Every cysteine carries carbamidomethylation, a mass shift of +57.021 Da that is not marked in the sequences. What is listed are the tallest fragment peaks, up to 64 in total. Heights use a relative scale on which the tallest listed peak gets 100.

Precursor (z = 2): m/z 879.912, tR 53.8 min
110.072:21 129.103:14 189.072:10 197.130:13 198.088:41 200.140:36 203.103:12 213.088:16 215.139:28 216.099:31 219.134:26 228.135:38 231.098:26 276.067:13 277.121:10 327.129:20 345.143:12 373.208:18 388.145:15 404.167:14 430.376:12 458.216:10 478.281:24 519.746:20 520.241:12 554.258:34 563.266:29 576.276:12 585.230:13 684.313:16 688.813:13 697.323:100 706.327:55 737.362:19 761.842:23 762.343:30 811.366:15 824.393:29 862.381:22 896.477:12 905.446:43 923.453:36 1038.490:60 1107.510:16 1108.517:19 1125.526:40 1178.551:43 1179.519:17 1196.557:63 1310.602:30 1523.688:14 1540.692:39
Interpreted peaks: y_2 +IS at 219.134 | y_5 +NTE at 563.266 | b_2 +NI at 228.135 | b_4 +IH at 478.281 | b_7 +GSD at 737.362 | b_8 +S at 824.393 | b_9 +V at 923.453 | b_10 +D at 1038.490 | b_10^2 at 519.746 | b_11 +S at 1125.526 | b_12 +A at 1196.557 | b_13 +N at 1310.602 | b_14^2 +T at 706.327 | b_15 +E at 1540.692 | b_9-H2O at 905.446 | b_11-H2O at 1107.510 | b_11-H2O^2 at 554.258 | b_12-H2O at 1178.551 | b_12-NH3 at 1179.519 | b_14-H2O^2 at 697.323 | b_15-H2O^2 at 761.842 | b_15-NH3^2 at 762.343 | a_2 at 200.140 | internal NT-H2O at 198.088 | internal TE-CO at 203.103 | internal TE-H2O at 213.088 | internal NT at 216.099 | internal TE at 231.098 | internal NTE-H2O at 327.129 | internal NTE at 345.143 | internal DSAN at 388.145 | imm H at 110.072 | b_11-H2O+i at 1108.517
Candidate sequences:
#1 NIIHGSDSVDSANTEIS | 0.99
Molecular formula: C71H115N21O31
Theoretical neutral mass: 1757.8068 Da
Cleavages seen: 11 of 16
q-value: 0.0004
Neutral mass: 1757.809 Da
Cleavage: one end was not made by the enzyme
Order not shown by the fragments: N1-I2, I3-H4, G5-D7, I16-S17

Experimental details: The sample under study is from Danio rerio. Recorded for this sample: material: gut; genotype: wild type. Digestion: trypsin. Acquired on Orbitrap Exploris 480 with HCD.